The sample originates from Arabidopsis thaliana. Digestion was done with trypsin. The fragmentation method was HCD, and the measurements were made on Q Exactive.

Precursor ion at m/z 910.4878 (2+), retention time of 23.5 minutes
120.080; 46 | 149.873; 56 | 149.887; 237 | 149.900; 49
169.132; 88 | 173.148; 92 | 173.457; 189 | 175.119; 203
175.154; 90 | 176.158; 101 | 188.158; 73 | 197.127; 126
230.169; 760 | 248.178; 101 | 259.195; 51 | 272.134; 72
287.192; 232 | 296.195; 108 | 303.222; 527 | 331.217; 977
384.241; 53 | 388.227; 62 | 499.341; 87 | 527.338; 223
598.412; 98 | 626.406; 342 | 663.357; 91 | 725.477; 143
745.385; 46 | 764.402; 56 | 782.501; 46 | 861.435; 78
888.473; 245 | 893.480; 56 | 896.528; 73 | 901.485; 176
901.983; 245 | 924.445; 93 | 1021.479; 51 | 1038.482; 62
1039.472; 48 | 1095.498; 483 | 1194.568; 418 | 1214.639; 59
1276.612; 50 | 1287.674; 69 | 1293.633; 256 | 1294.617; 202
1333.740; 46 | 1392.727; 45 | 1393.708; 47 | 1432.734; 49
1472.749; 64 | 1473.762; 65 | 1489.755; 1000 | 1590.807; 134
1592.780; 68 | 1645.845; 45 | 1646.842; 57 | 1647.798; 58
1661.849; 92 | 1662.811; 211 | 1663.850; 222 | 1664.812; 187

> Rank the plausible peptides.
[TMT6plex]-TPVVVGNC[Carbamidomethyl]TGFAVNR (0.99)

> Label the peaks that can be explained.
120.08 -> Imm-F | 169.13 -> internal PV-CO | 175.12 -> y1 | 197.13 -> internal PV | 230.17 -> whole tag | 272.13 -> y2-NH3 | 296.20 -> internal PVV | 303.22 -> a1 | 331.22 -> b1 | 388.23 -> y3 | 499.34 -> a3 | 527.34 -> b3 | 598.41 -> a4 | 626.41 -> b4 | 663.36 -> y6 | 725.48 -> b5 | 745.39 -> y14 2+ | 764.40 -> y7 | 782.50 -> b6 | 896.53 -> b7 | 901.49 -> p-H2O 2+ | 901.98 -> p-NH3 2+ | 924.45 -> y8 | 1038.48 -> y9 | 1095.50 -> y10 | 1194.57 -> y11 | 1214.64 -> b10 | 1276.61 -> y12-NH3 | 1293.63 -> y12 | 1432.73 -> b12 | 1472.75 -> y14-NH3 | 1473.76 -> y14-NH3 isotope | 1489.76 -> y14 | 1645.85 -> b14 | 1646.84 -> b14 isotope

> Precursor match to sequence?
With a calculated m/z of 910.4879, the error comes to -0.2 ppm.

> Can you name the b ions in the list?
b1, b3, b4, b5, b6, b7, b10, b12 and b14.